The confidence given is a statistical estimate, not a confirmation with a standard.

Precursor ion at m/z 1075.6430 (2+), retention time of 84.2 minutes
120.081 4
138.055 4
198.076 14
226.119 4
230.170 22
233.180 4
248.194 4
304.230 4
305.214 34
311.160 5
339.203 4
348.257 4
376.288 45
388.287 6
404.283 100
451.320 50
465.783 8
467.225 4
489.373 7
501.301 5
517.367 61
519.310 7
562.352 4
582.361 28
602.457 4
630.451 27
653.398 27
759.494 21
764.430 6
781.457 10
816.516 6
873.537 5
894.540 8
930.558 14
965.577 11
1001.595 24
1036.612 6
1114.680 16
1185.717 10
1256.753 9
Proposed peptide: [+304.2071]-VIIEGGGALAALQAMK[+304.2071]
Estimated probability: 99%
Molecular formula: C84[13C]14H170N20[15N]4O26S
Monoisotopic mass: 2149.2790 Da
Precursor error: -3.5 ppm
Bond coverage: 15 of 15
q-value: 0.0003
Species: Rattus norvegicus
Residues whose order the peaks leave open: none
Labelled peaks:
305.21 → whole tag
376.29 → a_1
404.28 → b_1
451.32 → y_1
489.37 → a_2
517.37 → b_2
582.36 → y_2
602.46 → a_3
630.45 → b_3
653.40 → y_3
759.49 → b_4
764.43 → y_4-NH3
781.46 → y_4
816.52 → b_5
873.54 → b_6
894.54 → y_5
930.56 → b_7
965.58 → y_6
1001.60 → b_8
1036.61 → y_7
1114.68 → b_9
1185.72 → b_10
1256.75 → b_11

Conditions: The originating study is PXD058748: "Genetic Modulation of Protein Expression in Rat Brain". Sample origin: Rattus norvegicus. Sample details: material: whole brain. Proteolysis was carried out with trypsin. Recorded with HCD fragmentation (instrument: Orbitrap Fusion).